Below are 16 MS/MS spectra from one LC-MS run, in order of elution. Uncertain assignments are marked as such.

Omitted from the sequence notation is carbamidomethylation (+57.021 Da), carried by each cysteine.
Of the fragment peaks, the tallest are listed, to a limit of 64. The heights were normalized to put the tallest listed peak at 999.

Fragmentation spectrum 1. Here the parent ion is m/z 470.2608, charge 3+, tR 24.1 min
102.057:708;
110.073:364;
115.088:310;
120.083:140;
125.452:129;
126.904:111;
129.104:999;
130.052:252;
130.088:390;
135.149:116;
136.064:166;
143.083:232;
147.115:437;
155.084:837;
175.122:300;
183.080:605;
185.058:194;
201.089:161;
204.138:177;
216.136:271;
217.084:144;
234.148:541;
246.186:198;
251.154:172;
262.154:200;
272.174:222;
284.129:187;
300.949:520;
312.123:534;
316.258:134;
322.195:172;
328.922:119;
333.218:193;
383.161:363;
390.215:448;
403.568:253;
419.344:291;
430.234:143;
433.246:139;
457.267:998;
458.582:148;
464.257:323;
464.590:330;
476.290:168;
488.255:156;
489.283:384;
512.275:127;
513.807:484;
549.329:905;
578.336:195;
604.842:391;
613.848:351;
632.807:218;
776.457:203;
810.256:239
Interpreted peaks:
102.057,a1
110.073,imm. H
129.104,y1-H2O
130.088,y1-NH3
147.115,y1
183.080,b2-H2O
201.089,b2
216.136,y2-H2O
217.084,int. DT
234.148,y2
251.154,int. IH
284.129,a3
312.123,b3
322.195,int. AIH
333.218,y3
383.161,b4
403.568,y11+++
457.267,y8++
464.257,p-H2O+++
464.590,p-H2O+++ iso1
513.807,y9++
549.329,y10++
604.842,y11++
776.457,y7
Plausible peptides:
  EAE[Dehydrated]AIHKDTVVSK (high, 85%)
  E[Dehydrated]AEAIHKDTVVSK (very low, 5%)
These differ only in where the modification sits.
From protein: Predicted membrane protein (BTBSAS_100024, A0A1D2LZA2)

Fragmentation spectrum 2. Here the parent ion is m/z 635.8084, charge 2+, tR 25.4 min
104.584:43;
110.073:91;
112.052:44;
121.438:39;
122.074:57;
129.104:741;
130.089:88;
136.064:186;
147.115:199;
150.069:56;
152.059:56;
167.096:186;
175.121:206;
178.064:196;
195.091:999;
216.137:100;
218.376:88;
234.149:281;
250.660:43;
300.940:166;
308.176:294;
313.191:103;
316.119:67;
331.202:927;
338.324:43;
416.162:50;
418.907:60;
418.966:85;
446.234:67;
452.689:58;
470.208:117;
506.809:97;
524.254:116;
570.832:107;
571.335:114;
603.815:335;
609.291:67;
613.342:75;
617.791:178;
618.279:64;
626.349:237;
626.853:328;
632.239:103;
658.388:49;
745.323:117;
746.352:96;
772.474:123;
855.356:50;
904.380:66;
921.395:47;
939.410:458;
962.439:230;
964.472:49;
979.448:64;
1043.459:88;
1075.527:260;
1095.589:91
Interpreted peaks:
110.073,imm. H
129.104,y1-H2O
130.089,y1-NH3
147.115,y1
167.096,a2
195.091,b2
216.137,y2-H2O
234.149,y2
308.176,b3
313.191,y3-H2O
331.202,y3
416.162,int. DHY
446.234,y4
470.208,b8++
524.254,b5
609.291,y5
746.352,y6
921.395,b8-H2O
939.410,b8
962.439,y8
1075.527,y9
Plausible peptides:
  GHLTDHYDPSK picked at isotope +1 (very high, 99%)

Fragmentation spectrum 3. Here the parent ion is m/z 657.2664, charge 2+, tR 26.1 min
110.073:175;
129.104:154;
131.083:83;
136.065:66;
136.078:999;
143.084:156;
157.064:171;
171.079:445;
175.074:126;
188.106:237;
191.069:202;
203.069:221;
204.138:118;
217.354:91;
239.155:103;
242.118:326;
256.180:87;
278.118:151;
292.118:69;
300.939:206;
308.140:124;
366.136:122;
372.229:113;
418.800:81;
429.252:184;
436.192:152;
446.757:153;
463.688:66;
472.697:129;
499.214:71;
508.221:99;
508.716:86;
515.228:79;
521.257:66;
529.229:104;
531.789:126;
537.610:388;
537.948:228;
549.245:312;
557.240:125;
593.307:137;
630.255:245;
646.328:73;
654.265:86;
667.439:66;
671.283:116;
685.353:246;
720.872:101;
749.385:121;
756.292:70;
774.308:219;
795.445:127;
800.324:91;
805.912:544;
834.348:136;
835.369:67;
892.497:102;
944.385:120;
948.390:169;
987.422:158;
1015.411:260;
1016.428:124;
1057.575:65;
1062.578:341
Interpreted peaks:
110.073,imm. H
136.078,imm. Y
175.074,a2
191.069,y2
203.069,b2
292.118,y3
366.136,b3
557.240,y5
654.265,y6-NH3
671.283,y6
834.348,y7
948.390,y8
Plausible peptides:
  SDYNYNHQTGD (high, 95%)
From protein: Lipoteichoic acid synthase (ltaSB, A0A1D2LX46)
Specificity: one end was not made by the enzyme

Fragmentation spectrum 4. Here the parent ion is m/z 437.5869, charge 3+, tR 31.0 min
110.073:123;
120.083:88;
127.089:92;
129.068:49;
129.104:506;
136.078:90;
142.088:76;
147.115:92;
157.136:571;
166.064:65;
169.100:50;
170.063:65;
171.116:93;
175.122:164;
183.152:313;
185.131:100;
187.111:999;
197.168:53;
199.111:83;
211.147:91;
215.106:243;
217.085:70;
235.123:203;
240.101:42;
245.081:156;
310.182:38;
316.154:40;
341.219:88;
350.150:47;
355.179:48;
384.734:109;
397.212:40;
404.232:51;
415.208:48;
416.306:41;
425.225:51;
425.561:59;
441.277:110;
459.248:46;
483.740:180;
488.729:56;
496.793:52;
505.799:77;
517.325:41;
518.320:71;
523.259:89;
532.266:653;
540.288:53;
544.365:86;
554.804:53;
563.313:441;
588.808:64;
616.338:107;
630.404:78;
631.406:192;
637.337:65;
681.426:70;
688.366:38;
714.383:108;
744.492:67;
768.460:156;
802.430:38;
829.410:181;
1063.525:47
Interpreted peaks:
110.073,imm. H
157.136,a2
175.122,y1
185.131,b2
341.219,y5++
384.734,y6++
416.306,y3
441.277,y7++
496.793,y8-H2O++
505.799,y8++
544.365,y4
554.804,y9-NH3++
563.313,y9++
681.426,y5
768.460,y6
Plausible peptides:
  AIDEISHQIKR picked at isotope +1 (very high, 99%)
From protein: Exodeoxyribonuclease 7 large subunit (xseA, A0A291KHF5)

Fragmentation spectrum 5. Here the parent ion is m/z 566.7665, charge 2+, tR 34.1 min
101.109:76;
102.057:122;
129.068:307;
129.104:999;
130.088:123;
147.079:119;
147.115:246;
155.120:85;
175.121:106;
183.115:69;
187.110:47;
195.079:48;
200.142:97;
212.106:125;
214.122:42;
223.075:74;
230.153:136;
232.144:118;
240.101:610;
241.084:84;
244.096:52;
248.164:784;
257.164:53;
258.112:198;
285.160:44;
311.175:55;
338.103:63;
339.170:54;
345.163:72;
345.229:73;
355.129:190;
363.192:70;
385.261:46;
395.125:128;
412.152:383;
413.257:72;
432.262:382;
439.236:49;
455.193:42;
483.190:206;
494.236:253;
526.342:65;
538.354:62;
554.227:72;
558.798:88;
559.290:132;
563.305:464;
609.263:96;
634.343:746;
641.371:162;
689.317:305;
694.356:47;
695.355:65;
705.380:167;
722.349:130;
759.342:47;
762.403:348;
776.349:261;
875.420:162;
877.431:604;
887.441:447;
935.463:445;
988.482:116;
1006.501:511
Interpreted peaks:
102.057,a1
175.121,y1
232.144,y2
240.101,b2-H2O
241.084,b2-NH3
258.112,b2
338.103,b3-NH3
345.229,y3
355.129,b3
395.125,b4-NH3
412.152,b4
432.262,y4
455.193,a5
483.190,b5
554.227,b6
875.420,y9
Plausible peptides:
  EQN[Ammonia-loss]GAAM[Oxidation]SLGR (moderate, 75%)
  none of these (very low, 25%)

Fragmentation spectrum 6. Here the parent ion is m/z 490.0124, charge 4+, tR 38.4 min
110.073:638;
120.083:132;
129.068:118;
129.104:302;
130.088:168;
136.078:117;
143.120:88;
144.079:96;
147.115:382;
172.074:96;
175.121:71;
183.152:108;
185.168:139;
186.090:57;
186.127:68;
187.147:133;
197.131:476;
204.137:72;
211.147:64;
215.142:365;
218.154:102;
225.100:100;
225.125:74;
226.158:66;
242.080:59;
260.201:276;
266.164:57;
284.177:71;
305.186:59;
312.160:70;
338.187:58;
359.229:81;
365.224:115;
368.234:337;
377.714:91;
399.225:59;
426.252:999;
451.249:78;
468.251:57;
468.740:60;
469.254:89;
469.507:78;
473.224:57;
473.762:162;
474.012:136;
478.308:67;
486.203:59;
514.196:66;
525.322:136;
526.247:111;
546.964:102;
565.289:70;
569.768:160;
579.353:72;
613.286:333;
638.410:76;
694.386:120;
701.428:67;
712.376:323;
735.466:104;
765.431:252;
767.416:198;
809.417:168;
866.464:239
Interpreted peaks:
110.073,imm. H
129.104,y1-H2O
130.088,y1-NH3
147.115,y1
266.164,y2-H2O
284.177,y2
368.234,y6++
473.762,p-CH4SO++++
474.012,p-CH4SO++++ iso1
525.322,y4
638.410,y5
735.466,y6
Plausible peptides:
  MGIGQVHVM[Oxidation]DHPLIQHK picked at isotope +1 (low, 60%)
  M[Oxidation]GIGQVHVMDHPLIQHK picked at isotope +1 (very low, 20%)
  none of these (very low, 20%)
These differ only in where the modification sits.

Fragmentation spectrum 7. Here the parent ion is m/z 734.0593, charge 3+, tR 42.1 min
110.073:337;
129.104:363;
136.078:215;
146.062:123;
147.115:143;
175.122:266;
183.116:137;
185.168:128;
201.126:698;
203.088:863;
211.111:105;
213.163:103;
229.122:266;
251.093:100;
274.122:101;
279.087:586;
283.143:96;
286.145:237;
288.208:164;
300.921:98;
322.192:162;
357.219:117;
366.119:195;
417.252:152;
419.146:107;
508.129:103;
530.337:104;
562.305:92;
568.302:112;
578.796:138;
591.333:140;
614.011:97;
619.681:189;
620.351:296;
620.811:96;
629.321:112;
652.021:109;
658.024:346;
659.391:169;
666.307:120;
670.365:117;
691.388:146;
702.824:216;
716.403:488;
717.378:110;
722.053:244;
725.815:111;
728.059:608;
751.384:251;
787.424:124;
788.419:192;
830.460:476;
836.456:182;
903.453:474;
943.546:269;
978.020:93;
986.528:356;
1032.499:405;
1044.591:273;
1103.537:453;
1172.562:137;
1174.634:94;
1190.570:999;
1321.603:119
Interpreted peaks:
110.073,imm. H
136.078,imm. Y
175.122,y1
201.126,a2
211.111,b2-H2O
229.122,b2
357.219,int. KVE
578.796,b10++
591.333,y12++
619.681,y18+++
620.811,b11-NH3++
629.321,b11++
658.024,y19+++
659.391,y7
728.059,p-H2O+++
830.460,y9
836.456,y16++
943.546,y10
978.020,y19-NH3++
986.528,y19++
1044.591,y11
Plausible peptides:
  EVN[Deamidated]GKVEYVHTINGSGLAVGR (high, 85%)
  none of these (very low, 15%)
From protein: Serine--tRNA ligase (serS, A0A1D2L135)

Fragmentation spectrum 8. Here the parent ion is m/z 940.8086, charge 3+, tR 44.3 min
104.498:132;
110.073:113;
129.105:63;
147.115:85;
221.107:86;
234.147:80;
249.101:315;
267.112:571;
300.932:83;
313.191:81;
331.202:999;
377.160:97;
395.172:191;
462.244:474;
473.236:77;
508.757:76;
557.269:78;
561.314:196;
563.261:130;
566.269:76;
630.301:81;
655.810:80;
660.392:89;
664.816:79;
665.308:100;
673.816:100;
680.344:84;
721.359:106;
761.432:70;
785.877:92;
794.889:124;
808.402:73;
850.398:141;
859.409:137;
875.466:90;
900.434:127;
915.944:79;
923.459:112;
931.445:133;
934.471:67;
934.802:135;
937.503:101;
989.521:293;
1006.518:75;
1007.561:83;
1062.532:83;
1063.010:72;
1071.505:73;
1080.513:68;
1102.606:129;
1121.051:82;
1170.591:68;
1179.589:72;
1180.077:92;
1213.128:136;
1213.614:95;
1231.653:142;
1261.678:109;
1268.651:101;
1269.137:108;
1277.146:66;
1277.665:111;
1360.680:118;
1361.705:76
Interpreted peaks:
110.073,imm. H
129.105,y1-H2O
147.115,y1
234.147,y2
249.101,b2-H2O
267.112,b2
313.191,y3-H2O
331.202,y3
377.160,b3-H2O
395.172,b3
462.244,y4
473.236,b8++
508.757,b9++
557.269,b10-H2O++
561.314,y5
563.261,b5-H2O
566.269,b10++
630.301,b12++
664.816,b13-H2O++
665.308,b13-NH3++
673.816,b13++
680.344,b6
721.359,b14-H2O++
761.432,y7
785.877,b15-H2O++
808.402,b7
850.398,b16-H2O++
859.409,b16++
915.944,b17++
934.471,p-H2O+++
934.802,p-NH3+++
989.521,y9
1071.505,b20-H2O++
1080.513,b20++
1102.606,y10
1121.051,b21-H2O++
1179.589,b22++
1213.128,y23++
1231.653,y11
1277.146,y24++
Plausible peptides:
  EHQSVVQHAN[Deamidated]GASLEEINNTVVMPSK picked at isotope +1 (high, 90%)
From protein: Divalent metal cation transporter MntH (mntH, A0A1D2KA37)

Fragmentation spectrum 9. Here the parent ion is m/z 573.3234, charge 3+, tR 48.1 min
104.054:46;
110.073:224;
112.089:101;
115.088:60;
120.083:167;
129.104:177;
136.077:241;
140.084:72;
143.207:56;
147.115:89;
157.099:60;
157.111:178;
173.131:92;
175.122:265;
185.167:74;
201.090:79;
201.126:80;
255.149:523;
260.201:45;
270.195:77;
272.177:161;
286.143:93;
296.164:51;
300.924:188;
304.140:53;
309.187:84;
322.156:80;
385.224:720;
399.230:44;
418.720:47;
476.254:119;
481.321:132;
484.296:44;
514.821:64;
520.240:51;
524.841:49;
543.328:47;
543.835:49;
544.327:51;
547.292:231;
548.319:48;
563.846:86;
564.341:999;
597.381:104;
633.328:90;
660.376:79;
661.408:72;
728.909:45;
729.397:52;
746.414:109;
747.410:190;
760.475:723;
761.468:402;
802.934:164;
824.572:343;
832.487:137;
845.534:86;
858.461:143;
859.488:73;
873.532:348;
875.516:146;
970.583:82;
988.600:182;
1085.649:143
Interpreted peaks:
112.089,imm. R-NH3
136.077,imm. Y
157.111,y1-H2O
175.122,y1
201.126,a2
286.143,b3
476.254,y4
547.292,y5
660.376,y6
729.397,y7-H2O
747.410,y7
802.934,y15++
858.461,b8
Plausible peptides:
  IN[Deamidated]GRPVGYLSLATAER (high, 90%)
From protein: Putative transcriptional regulator (NifA/NtrC family), LevR (BTBSAS_40058, A0A1D2KTN0)

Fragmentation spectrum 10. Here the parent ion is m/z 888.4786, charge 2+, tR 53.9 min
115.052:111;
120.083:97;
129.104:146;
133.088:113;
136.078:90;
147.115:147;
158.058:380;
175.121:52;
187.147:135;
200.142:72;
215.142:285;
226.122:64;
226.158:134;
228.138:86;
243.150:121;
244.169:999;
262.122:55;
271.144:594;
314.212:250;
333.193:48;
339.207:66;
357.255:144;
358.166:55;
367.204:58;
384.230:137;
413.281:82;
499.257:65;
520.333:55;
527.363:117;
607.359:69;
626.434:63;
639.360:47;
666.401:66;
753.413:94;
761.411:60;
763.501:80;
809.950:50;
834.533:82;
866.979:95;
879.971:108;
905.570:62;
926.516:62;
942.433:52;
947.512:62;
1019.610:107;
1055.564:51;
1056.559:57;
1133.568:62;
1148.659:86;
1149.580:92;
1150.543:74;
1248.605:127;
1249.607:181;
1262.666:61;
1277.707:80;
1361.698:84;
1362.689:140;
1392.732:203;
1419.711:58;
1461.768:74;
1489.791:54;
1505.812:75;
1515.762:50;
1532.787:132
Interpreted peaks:
129.104,y1-H2O
147.115,y1
158.058,b1
226.158,y2-H2O
243.150,a2
244.169,y2
271.144,b2
357.255,y3
358.166,int. LDE
367.204,b3-NH3
384.230,b3
499.257,b4
527.363,y5
626.434,y6
639.360,y12++
753.413,y14++
763.501,y7
809.950,y15++
834.533,y8
879.971,p-NH3++
905.570,y9
942.433,b8
1019.610,y10
1148.659,y11
1249.607,b11
1277.707,y12
1392.732,y13
1419.711,b13
1505.812,y14
1515.762,b14-NH3
1532.787,b14
Plausible peptides:
  [Carbamyl]-NILDEENAAHVGIIPK (high, 85%)
  none of these (very low, 15%)
From protein: Pyruvate kinase (pyk, A0A1D2LXA8)

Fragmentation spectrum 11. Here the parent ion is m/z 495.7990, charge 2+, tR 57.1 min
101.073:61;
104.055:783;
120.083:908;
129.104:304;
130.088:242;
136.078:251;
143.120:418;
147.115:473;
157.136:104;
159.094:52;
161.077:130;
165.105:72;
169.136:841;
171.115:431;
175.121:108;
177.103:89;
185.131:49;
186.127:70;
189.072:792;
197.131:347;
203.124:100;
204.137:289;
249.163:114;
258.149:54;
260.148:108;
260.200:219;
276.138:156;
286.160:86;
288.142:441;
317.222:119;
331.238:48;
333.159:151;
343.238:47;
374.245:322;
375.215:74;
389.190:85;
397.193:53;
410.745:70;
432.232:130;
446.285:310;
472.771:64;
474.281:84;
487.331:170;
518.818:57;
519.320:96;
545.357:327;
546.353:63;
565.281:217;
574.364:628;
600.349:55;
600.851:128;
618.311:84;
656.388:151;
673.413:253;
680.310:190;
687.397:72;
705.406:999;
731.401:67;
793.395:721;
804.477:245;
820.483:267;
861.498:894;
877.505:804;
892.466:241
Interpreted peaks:
101.073,imm. Q
104.055,imm. M
129.104,y1-H2O
130.088,y1-NH3
147.115,y1
260.148,b2
260.200,y2
317.222,y3
446.285,a4
474.281,b4
861.498,y8
Plausible peptides:
  KMTLQAGIK picked at isotope +1 (high, 90%)

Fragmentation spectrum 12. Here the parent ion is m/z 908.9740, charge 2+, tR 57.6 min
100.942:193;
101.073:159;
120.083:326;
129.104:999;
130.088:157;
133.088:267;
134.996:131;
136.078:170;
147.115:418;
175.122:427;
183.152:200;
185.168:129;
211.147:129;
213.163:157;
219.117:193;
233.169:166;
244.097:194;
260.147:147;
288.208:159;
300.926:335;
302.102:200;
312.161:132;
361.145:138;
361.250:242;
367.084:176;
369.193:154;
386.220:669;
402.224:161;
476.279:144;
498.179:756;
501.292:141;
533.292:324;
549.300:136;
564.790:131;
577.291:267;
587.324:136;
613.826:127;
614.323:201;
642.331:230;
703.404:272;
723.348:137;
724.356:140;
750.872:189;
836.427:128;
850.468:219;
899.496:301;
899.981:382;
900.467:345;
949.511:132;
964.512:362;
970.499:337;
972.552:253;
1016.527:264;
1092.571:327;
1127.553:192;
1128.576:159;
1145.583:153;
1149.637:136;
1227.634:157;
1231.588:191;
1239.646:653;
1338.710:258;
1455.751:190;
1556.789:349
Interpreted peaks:
101.073,imm. Q
120.083,imm. F
175.122,y1
260.147,b2
369.193,y3-NH3
386.220,y3
533.292,y4
549.300,a5
577.291,b5
642.331,b11++
703.404,y6
724.356,b6
850.468,y7
964.512,y8
1092.571,y9
1239.646,y10
1338.710,y11
1556.789,y13
Plausible peptides:
  KMSMVFQNFGLFPNR picked at isotope +1 (very high, 99%)
From protein: Quaternary amine transport ATP-binding protein (opuAA, A0A1D2KA31)

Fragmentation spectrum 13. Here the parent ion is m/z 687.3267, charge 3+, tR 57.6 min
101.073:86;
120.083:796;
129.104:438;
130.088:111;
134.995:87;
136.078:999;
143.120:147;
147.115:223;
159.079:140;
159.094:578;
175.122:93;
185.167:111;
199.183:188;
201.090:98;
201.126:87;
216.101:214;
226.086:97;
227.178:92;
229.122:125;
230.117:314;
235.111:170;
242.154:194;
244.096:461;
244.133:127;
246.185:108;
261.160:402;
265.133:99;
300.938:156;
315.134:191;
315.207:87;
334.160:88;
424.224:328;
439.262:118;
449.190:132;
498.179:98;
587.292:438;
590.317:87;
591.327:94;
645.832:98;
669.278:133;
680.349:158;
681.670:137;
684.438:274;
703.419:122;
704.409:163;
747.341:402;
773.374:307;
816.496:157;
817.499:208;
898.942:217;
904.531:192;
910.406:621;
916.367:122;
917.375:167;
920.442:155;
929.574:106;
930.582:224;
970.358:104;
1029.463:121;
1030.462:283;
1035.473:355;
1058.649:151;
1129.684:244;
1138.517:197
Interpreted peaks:
120.083,imm. F
129.104,y1-H2O
130.088,y1-NH3
136.078,imm. Y
147.115,y1
159.094,imm. W
201.126,int. ID-CO
229.122,int. ID
235.111,int. FS
244.133,y2-NH3
261.160,y2
334.160,int. FW
424.224,y3
449.190,int. DFW
587.292,y4
747.341,b7
773.374,y5
910.406,b8
920.442,y6
1035.473,y7
1138.517,b10
Plausible peptides:
  KGPFSDDYIDFWYYNK picked at isotope +2 (very high, 99%)
From protein: DUF402 family protein (BTBSAS_260002, A0A1D2KWV4)

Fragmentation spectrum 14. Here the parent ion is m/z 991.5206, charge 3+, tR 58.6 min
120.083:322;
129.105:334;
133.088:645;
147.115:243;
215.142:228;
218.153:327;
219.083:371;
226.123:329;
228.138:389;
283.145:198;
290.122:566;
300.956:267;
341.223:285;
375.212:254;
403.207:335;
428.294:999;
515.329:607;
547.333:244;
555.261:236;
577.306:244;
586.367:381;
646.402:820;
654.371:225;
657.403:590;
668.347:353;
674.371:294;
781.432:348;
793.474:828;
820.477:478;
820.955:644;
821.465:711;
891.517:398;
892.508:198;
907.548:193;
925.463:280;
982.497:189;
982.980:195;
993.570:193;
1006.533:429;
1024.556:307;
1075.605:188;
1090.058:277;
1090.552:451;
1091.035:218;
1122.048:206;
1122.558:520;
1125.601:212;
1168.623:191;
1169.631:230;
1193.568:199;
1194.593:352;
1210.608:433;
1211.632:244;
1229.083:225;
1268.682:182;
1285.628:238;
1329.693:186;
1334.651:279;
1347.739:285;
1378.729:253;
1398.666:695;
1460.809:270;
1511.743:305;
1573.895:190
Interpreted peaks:
120.083,imm. F
129.105,y1-H2O
147.115,y1
218.153,y2
283.145,int. PGQ
428.294,y4
515.329,y5
547.333,b5
555.261,int. PGQGSQ
586.367,y6
646.402,b6
657.403,y7
674.371,b13++
793.474,b7
820.477,y8
891.517,y9
1006.533,y10
1075.605,b10
1090.058,y22++
1090.552,y22++ iso1
1194.593,y12
1347.739,b13
1378.729,y27++
1398.666,y14
1460.809,b14
1511.743,y15
1573.895,b15
Plausible peptides:
  SKLAFVFPGQGSQIIGM[Oxidation]GMDAYAASPIAK picked at isotope +1 (low, 55%)
  SKLAFVFPGQGSQIIGMGM[Oxidation]DAYAASPIAK picked at isotope +1 (low, 45%)
These differ only in where the modification sits.
From protein: Malonyl CoA-acyl carrier protein transacylase (fabD, A0A1D2KXC7)

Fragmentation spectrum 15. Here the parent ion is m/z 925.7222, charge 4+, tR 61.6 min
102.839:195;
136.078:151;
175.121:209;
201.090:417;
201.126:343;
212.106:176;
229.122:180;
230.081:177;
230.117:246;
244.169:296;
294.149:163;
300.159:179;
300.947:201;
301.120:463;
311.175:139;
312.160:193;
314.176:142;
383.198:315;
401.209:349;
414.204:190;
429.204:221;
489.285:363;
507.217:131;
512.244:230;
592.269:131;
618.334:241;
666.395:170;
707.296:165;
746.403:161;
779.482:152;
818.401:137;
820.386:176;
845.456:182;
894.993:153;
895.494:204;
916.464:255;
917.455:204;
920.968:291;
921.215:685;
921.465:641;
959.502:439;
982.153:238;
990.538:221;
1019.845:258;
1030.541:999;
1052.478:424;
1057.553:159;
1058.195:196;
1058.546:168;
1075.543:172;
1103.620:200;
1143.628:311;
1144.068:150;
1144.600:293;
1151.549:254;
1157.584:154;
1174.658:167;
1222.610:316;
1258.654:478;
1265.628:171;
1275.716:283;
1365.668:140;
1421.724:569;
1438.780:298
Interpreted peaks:
136.078,imm. Y
175.121,y1
212.106,b2-H2O
230.117,b2
300.159,int. VAE
311.175,b3-H2O
312.160,b3-NH3
314.176,int. AEL
383.198,b4-NH3
401.209,int. TVAE
489.285,y4
512.244,b5-NH3
746.403,y6
920.968,p-H2O++++
921.215,p-NH3++++
921.465,p-NH3++++ iso1
982.153,y27+++
1019.845,y28+++
1075.543,y19++
1144.068,y20++
1265.628,y23++
1365.668,y25++
Plausible peptides:
  QTVAELIDVEAGSVHGYVLGEHGDSEFIAWSNIR picked at isotope +1 (high, 90%)
From protein: L-lactate dehydrogenase (ldh, A0A2X0QQL6)

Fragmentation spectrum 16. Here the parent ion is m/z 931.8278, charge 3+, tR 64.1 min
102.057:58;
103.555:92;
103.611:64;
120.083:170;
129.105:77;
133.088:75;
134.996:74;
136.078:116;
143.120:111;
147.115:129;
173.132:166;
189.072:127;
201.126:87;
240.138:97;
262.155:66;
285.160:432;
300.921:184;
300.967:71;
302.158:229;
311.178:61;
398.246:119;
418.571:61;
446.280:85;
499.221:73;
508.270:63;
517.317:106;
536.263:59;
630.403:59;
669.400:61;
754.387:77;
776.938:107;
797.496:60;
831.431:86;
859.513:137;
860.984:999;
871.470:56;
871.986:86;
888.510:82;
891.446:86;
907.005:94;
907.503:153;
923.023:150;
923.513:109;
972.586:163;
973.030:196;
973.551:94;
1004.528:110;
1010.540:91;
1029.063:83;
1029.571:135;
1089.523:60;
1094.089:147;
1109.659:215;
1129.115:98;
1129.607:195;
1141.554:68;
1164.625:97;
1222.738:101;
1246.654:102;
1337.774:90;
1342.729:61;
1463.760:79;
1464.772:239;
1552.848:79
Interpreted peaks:
102.057,imm. E
129.105,y1-H2O
136.078,imm. Y
147.115,y1
189.072,b2
201.126,y2-NH3
302.158,b3
508.270,a5
536.263,b5
797.496,y8
831.431,b8-H2O
871.470,y17++
907.005,y18++
907.503,y18++ iso1
1029.063,y20++
1029.571,y20++ iso1
1129.115,y22++
1129.607,y22++ iso1
1164.625,y23++
1342.729,y13
Plausible peptides:
  GMLYAAELMANTAIHAAEHPAVIQAAK picked at isotope +1 (moderate, 75%)
  GMLYAAELMAN[Deamidated]TAIHAAEHPAVIQAAK (very low, 15%)
The extra dalton could be deamidation or an isotope peak.

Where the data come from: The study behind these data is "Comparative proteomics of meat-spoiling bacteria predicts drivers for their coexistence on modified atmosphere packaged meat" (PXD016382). Recorded for this sample: material: bacterial cells; medium: meat simulation medium; time: exponential growth phase. Peptides were produced with trypsin as the protease. Instrument: Q Exactive HF-X, HCD.